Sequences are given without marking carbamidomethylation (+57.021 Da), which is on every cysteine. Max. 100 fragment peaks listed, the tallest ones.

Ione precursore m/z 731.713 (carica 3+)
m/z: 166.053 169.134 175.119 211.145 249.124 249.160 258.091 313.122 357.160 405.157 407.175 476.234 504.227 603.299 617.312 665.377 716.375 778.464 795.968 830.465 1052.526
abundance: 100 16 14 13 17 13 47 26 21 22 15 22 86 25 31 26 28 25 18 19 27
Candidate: VPCFVIIPLVFHALCNFM(ox) - good, 90%
Theoretical neutral mass: 2192.0985 Da | Backbone bonds with an ion: 6 of 17 | Protein: GPI inositol-deacylase (Pgap1, Q3UUQ7) | Protein positions: 905-922 | Organism: Mus musculus
Assigned peaks: 166.05 -> y1, 169.13 -> a2, 211.15 -> IP internal, 249.12 -> y2-64, 258.09 -> PC internal, 313.12 -> y2, 357.16 -> b3, 405.16 -> PCF internal, 407.18 -> CFV internal, 476.23 -> a4, 504.23 -> b4, 603.30 -> b5, 617.31 -> PCFVI internal, 665.38 -> PLVFHA internal, 716.38 -> b6

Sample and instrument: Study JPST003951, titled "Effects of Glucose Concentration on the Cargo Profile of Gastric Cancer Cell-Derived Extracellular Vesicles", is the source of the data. The biological source of the sample is Mus musculus. Recorded for this sample: strain: GAN-KP gastric cancer cells; material: extracellular vesicles from conditioned medium. The enzyme used for digestion was trypsin. The mass spectrometer used for acquisition was Q Exactive.